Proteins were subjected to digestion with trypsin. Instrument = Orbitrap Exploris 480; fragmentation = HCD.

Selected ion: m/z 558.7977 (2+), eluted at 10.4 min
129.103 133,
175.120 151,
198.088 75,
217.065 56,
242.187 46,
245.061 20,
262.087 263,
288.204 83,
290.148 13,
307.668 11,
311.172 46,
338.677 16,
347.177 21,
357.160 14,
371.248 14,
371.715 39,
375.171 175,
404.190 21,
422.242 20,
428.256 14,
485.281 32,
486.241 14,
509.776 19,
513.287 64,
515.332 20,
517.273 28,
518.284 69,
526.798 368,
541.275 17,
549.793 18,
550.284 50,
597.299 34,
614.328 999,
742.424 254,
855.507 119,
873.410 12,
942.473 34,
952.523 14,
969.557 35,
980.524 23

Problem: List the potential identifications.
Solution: {"M[+15.9949]NLKPLNDR": "almost certain"}

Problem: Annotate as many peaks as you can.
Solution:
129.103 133 ?,
175.120 151 y1,
198.088 75 b2-CH4SO,
217.065 56 ?,
242.187 46 LK internal,
245.061 20 b2-NH3,
262.087 263 b2,
288.204 83 ?,
290.148 13 y2,
307.668 11 y5++,
311.172 46 b3-CH4SO,
338.677 16 ?,
347.177 21 a3,
357.160 14 b3-H2O,
371.248 14 ?,
371.715 39 y6++,
375.171 175 b3,
404.190 21 y3,
422.242 20 ?,
428.256 14 y7++,
485.281 32 y8++,
486.241 14 b4-NH3,
509.776 19 ?,
513.287 64 ?,
515.332 20 ?,
517.273 28 y4,
518.284 69 ?,
526.798 368 precursor-CH4SO++,
541.275 17 ?,
549.793 18 precursor-H2O++,
550.284 50 precursor-NH3++,
597.299 34 y5-NH3,
614.328 999 y5,
742.424 254 y6,
855.507 119 y7,
873.410 12 ?,
942.473 34 b8,
952.523 14 y8-NH3,
969.557 35 y8,
980.524 23 ?

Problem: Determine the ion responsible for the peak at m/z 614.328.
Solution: m/z 614.328 = y5; the last 5 residues (PLNDR), charge 1+.